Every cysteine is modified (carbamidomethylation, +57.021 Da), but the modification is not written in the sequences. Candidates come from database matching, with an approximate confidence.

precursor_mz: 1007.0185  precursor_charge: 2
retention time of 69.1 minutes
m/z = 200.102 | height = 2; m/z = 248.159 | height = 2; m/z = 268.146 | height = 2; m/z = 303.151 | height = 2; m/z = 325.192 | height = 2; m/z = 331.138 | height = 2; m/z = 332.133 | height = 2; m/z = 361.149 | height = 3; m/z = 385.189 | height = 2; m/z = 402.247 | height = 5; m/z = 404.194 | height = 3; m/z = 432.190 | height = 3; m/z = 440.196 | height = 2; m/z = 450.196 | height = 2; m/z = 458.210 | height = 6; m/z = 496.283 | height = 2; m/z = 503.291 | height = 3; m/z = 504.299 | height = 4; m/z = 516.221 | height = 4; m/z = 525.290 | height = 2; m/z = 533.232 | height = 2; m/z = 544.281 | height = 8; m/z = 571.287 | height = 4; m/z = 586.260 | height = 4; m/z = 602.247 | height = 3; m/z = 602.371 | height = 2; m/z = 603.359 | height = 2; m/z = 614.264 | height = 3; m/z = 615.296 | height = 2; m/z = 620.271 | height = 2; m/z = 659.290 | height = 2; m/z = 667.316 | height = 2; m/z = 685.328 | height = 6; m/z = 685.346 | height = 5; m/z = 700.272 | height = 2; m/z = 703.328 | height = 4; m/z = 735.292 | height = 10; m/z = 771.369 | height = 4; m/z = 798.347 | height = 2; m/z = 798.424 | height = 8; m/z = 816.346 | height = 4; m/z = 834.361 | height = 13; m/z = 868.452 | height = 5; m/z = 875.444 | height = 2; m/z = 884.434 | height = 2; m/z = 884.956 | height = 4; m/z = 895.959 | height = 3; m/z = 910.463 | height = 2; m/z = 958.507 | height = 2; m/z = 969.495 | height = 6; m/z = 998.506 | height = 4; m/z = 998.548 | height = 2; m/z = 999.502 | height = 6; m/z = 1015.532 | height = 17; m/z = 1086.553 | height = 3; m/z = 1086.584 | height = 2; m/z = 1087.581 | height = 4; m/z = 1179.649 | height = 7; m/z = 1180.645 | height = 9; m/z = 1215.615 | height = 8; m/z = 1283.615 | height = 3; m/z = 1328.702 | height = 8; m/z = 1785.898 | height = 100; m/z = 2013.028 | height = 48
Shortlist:
1. NIPCTVIEAGPCVVTQVR (prob. 0.99)
Chemical formula: C85H145N25O27S2
Calculated mass: 2012.0183 Da
Error: +2.1 ppm
Intensity explained: 59%
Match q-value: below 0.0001
What each peak is:
402.247 → y3
503.291 → y4
602.371 → y5
958.507 → y8
1015.532 → y9
1086.584 → y10
1215.615 → y11
1328.702 → y12
1785.898 → y16
325.192 → b3
586.260 → b5
685.328 → b6
798.424 → b7
998.506 → b9
884.434 → y16-H2O++
884.956 → y16-NH3++
667.316 → b6-H2O
2013.028 → parent
458.210 → int(PCTV)
Probably co-isolated: MAQTTSDVPITPAGVYSFK [z=2] - b4 432.190, y4 544.281, b6 620.271, y8 868.452, y11 1179.649

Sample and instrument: The specimen is from Flavobacterium johnsoniae. Experimental condition: medium: CYE medium. Protein digestion was performed with trypsin. The measurements were made on timsTOF Pro.